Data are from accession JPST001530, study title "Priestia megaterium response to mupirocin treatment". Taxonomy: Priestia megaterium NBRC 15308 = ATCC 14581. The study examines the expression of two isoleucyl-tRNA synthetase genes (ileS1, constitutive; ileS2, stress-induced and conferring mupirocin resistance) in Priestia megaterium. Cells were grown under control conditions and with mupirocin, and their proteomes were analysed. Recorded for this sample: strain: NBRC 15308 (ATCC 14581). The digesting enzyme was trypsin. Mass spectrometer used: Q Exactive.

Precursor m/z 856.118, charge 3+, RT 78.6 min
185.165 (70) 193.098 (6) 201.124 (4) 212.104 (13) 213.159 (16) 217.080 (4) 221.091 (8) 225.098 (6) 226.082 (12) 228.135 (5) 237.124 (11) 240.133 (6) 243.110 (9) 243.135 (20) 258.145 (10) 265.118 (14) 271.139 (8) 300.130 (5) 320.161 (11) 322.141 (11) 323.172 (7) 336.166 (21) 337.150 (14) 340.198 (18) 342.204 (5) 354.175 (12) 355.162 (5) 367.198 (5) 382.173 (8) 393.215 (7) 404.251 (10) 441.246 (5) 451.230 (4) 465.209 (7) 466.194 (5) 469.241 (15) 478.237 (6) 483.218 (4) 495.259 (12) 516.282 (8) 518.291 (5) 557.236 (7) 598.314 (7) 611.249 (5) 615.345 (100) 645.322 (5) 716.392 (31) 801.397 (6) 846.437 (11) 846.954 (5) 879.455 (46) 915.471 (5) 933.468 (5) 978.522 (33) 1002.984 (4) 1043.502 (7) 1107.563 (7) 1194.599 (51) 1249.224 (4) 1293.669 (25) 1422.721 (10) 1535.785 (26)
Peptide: LVQNGVTYGVLEVSEVYTPNKEK 0.99
PTMs: none
Formula: C115H184N28O38
Calculated monoisotopic mass: 2565.3326 Da
Explained intensity: 77%
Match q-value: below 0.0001
Source protein: Sulfate adenylyltransferase (sat, A0A0B6AI89)
Taxon: Priestia megaterium
Neutral mass: 2565.332 Da
Residues the ladder does not order: L1-V2, Q3-Y8, G9-V10, K21-K23
Assignments:
m/z 615.345: y5
m/z 185.165: a2
m/z 1194.599: y10
m/z 879.455: y7
m/z 978.522: y8
m/z 716.392: y6
m/z 1535.785: y13
m/z 1293.669: y11
m/z 243.135: int. LE
m/z 340.198: int. PNK
m/z 213.159: b2
m/z 469.241: int. PNKE
m/z 265.118: int. TY
m/z 212.104: int. PN
m/z 495.259: b5-17
m/z 846.437: y15^2
m/z 320.161: int. YGV
m/z 322.141: int. TYG
m/z 237.124: int. TY-28
m/z 1422.721: y12
m/z 258.145: y2-18
m/z 404.251: y3
m/z 243.110: int. QN
m/z 271.139: int. NGV
m/z 221.091: int. YG
m/z 598.314: y5-17
m/z 1107.563: y9
m/z 193.098: int. YG-28
m/z 300.130: int. QNG
m/z 228.135: int. VQ
m/z 518.291: y4
m/z 441.246: int. TPNK
m/z 342.204: int. VLE
m/z 201.124: int. VT
m/z 217.080: int. SE